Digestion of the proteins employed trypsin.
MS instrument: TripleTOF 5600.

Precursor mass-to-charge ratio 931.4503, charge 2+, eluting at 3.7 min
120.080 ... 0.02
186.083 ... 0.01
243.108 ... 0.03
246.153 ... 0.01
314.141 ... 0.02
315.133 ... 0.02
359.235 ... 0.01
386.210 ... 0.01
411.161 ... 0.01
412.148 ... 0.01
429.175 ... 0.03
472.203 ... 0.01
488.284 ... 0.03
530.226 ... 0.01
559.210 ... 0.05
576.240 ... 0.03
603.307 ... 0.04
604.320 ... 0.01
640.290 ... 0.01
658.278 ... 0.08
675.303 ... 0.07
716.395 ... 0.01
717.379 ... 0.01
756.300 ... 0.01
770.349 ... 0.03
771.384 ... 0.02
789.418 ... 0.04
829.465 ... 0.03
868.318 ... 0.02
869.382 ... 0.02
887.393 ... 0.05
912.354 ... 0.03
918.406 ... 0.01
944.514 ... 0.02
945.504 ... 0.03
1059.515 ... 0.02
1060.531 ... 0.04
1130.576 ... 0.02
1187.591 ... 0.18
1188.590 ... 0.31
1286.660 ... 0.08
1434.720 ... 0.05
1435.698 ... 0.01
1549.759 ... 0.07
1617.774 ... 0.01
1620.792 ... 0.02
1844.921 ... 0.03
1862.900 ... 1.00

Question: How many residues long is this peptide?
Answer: 18 residues long.

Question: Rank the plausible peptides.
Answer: NAGADFVGADDLIDEIAR
Match confidence: near certain, 99%
Other candidates: none

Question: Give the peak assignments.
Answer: 120.080 = F immonium, 243.108 = b3, 246.153 = y2, 314.141 = b4, 359.235 = y3, 411.161 = b5-H2O, 412.148 = b5-NH3, 429.175 = b5, 488.284 = y4, 559.210 = b6-NH3, 576.240 = b6, 603.307 = y5, 658.278 = b7-NH3, 675.303 = b7, 716.395 = y6, 717.379 = y13 2+, 829.465 = y7, 918.406 = b10, 944.514 = y8, 1059.515 = y9, 1130.576 = y10, 1187.591 = y11, 1286.660 = y12

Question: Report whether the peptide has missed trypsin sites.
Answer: Missed sites: 0.

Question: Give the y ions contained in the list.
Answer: y2, y3, y4, y5, y6, y7, y8, y9, y10, y11, y12 and y13.